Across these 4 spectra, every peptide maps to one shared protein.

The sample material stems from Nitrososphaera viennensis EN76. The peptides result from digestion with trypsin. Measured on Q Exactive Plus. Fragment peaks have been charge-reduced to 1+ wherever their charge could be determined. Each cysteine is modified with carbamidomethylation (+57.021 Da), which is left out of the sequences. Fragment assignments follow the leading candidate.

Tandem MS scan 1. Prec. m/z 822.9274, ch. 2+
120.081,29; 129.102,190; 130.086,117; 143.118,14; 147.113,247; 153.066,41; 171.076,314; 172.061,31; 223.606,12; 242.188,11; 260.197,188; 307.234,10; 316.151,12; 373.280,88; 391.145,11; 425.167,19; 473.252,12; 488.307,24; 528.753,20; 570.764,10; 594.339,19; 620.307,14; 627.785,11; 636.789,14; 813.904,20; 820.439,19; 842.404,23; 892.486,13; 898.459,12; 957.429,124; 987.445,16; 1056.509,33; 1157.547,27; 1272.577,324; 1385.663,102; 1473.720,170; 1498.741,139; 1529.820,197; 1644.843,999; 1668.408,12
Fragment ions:
| m/z | ion |
|---|---|
| 147.113 | y1 +K |
| 260.197 | y2 +L |
| 373.280 | y3 +L |
| 488.307 | y4 +D |
| 594.339 | y10²⁺ |
| 1529.820 | y14 |
| 842.404 | b8 |
| 957.429 | b9 +D |
| 1056.509 | b10 +V |
| 528.753 | b10²⁺ |
| 1157.547 | b11 +T |
| 1272.577 | b12 +D |
| 636.789 | b12²⁺ |
| 1385.663 | b13 +L |
| 1498.741 | b14 +L |
| 129.102 | y1-H2O |
| 130.086 | y1-NH3 |
| 242.188 | y2-H2O |
| 570.764 | b11-NH3²⁺ |
| 627.785 | b12-H2O²⁺ |
| 1644.843 | precursor |
| 316.151 | int DVT |
Best match: DGIGDRVEDVTDLLK [99%]

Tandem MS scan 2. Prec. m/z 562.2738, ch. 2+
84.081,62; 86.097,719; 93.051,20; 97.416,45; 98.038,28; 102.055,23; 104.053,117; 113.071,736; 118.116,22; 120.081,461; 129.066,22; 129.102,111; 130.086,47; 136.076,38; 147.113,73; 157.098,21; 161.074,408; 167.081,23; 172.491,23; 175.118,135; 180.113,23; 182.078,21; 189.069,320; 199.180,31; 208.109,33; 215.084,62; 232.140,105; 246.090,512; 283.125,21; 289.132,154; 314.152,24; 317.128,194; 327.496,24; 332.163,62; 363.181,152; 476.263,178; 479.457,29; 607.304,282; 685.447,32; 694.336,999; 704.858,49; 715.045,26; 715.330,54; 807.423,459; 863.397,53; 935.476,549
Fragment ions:
| m/z | ion |
|---|---|
| 175.118 | y1 +R |
| 232.140 | y2 +G |
| 363.181 | y3 +M |
| 476.263 | y4 +L |
| 607.304 | y5 +M |
| 694.336 | y6 +S |
| 807.423 | y7 +L |
| 935.476 | y9 +GA |
| 189.069 | b2 +GM |
| 246.090 | b3 +G |
| 317.128 | b4 +A |
| 161.074 | a2 |
| 289.132 | a4 |
| 129.066 | int GA |
| 314.152 | int LSM-H2O |
| 332.163 | int LSM |
| 86.097 | L/I immonium |
| 104.053 | M immonium |
Best match: GMGALSMLMGR [99%]

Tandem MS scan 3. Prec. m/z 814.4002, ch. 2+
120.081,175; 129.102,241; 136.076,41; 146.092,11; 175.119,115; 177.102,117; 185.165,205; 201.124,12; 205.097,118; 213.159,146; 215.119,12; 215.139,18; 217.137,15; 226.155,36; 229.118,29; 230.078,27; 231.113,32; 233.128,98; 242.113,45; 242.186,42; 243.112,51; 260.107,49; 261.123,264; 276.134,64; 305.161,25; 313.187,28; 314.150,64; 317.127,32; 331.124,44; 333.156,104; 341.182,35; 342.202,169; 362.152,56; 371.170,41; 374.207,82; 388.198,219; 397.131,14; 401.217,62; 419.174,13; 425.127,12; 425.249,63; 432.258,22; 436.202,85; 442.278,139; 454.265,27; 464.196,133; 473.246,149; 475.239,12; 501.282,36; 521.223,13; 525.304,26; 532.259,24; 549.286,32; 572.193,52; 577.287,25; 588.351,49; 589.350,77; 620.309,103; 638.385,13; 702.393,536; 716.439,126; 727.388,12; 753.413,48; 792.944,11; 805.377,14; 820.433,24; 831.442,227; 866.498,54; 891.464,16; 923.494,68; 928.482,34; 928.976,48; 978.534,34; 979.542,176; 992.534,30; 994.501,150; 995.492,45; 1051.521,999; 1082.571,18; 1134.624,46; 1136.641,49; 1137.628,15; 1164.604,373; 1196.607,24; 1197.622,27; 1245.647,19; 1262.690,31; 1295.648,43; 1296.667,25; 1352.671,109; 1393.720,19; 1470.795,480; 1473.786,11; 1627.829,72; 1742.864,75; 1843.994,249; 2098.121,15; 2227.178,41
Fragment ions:
| m/z | ion |
|---|---|
| 175.119 | y1 +R |
| 442.278 | y4 +PGI |
| 702.393 | y6 +PY |
| 831.442 | y7 +E |
| 994.501 | y8 +Y |
| 1051.521 | y9 +G |
| 1164.604 | y10 +I |
| 1295.648 | y11 +M |
| 1352.671 | y12 +G |
| 205.097 | b2 +GF |
| 276.134 | b3 +A |
| 333.156 | b4 +G |
| 464.196 | b5 +M |
| 425.249 | y4-NH3 |
| 177.102 | a2 |
| 305.161 | a4 |
| 436.202 | a5 |
| 233.128 | int PY-CO |
| 260.107 | int AGM |
| 261.123 | int PY |
| 120.081 | F immonium |
| 136.076 | Y immonium |
Best match: GFAGMIGYEPYPGIR [99%]

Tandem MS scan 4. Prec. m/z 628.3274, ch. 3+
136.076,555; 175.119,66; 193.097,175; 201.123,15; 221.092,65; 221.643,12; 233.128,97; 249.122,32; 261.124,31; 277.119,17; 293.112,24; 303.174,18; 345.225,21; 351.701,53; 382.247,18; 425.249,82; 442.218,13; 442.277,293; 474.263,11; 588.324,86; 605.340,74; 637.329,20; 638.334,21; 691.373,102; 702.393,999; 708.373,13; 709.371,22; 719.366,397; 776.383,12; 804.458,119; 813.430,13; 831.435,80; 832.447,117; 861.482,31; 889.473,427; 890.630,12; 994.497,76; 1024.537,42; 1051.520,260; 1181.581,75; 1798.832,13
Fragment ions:
| m/z | ion |
|---|---|
| 175.119 | y1 +R |
| 345.225 | y3 +GI |
| 442.277 | y4 +P |
| 221.643 | y4²⁺ |
| 605.340 | y5 +Y |
| 303.174 | y5²⁺ |
| 702.393 | y6 +P |
| 351.701 | y6²⁺ |
| 831.435 | y7 +E |
| 994.497 | y8 +Y |
| 1051.520 | y9 +G |
| 588.324 | b6 |
| 719.366 | b7 +M |
| 832.447 | b8 +I |
| 889.473 | b9 +G |
| 1181.581 | b11 +YE |
| 425.249 | y4-NH3 |
| 813.430 | y7-H2O |
| 691.373 | a7 |
| 804.458 | a8 |
| 861.482 | a9 |
| 193.097 | int GY-CO |
| 221.092 | int GY |
| 233.128 | int PY-CO |
| 261.124 | int PY |
| 293.112 | int YE |
| 136.076 | Y immonium |
Best match: VRGFAGMIGYEPYPGIR [99%]

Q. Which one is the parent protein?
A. Glutamyl-tRNA(Gln) amidotransferase subunit E (gatE, A0A060HG15).

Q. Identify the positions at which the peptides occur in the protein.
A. DGIGDRVEDVTDLLK (290-304), VRGFAGMIGYEPYPGIR (327-343), GFAGMIGYEPYPGIR (329-343), GMGALSMLMGR (609-619).

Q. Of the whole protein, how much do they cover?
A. 43/650 residues (7%).